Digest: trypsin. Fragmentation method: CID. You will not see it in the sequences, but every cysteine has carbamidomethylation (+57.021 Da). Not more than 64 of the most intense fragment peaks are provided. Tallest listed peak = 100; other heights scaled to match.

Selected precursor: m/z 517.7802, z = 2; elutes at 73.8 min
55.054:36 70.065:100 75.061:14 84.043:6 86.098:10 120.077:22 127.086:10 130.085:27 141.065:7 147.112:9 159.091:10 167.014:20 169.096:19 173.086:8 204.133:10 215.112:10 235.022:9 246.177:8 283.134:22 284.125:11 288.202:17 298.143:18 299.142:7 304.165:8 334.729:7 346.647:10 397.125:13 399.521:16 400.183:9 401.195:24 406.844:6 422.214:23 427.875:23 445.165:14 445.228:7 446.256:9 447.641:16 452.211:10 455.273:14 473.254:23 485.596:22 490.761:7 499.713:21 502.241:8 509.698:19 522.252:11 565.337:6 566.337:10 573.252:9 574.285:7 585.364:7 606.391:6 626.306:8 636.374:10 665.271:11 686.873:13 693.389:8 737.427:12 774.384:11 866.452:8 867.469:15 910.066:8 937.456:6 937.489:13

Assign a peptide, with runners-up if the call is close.
PAETAVGYVK (99%)

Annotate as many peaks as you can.
- 70.065: immonium P
- 84.043: immonium E-H2O
- 130.085: y1-NH3
- 147.112: y1
- 169.096: b2
- 246.177: y2
- 298.143: b3
- 452.211: b5-H2O
- 565.337: y5
- 626.306: b7
- 636.374: y6
- 737.427: y7
- 866.452: y8
- 937.489: y9

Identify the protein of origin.
Uncharacterized protein (HFX_2220, I3R6P9), residues 2092 to 2101 (not unique: other genes encoding it, 1).

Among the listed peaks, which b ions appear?
b2, b3 and b7.